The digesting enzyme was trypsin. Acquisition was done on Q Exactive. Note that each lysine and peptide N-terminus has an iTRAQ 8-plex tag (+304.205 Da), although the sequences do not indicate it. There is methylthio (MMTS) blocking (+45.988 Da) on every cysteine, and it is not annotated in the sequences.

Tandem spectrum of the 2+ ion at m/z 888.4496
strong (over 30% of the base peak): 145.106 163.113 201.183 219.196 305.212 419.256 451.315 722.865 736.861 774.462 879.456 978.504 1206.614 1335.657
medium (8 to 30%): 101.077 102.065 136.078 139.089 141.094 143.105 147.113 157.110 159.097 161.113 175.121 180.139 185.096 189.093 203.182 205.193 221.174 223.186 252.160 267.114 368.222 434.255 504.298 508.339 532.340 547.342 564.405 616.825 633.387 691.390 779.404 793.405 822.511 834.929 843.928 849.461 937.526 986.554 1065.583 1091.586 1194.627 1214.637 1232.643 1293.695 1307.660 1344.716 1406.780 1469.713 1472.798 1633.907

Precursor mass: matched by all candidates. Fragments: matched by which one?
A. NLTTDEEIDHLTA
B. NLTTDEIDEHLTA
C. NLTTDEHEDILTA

Candidate B: NLTTDEIDEHLTA. Totals of matched b and y ions: 9 for A, 11 for B and 8 for C.

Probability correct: 99%
Peaks accounted for: 305.212 [whole tag] | 419.256 [b1+] | 532.340 [b2+] | 633.387 [b3+] | 736.861 [b10++] | 793.405 [b11++] | 834.929 [b12-H2O++] | 843.928 [b12++] | 849.461 [b5+] | 978.504 [b6+] | 1091.586 [b7+] | 1206.614 [b8+] | 1307.660 [a9+] | 1335.657 [b9+]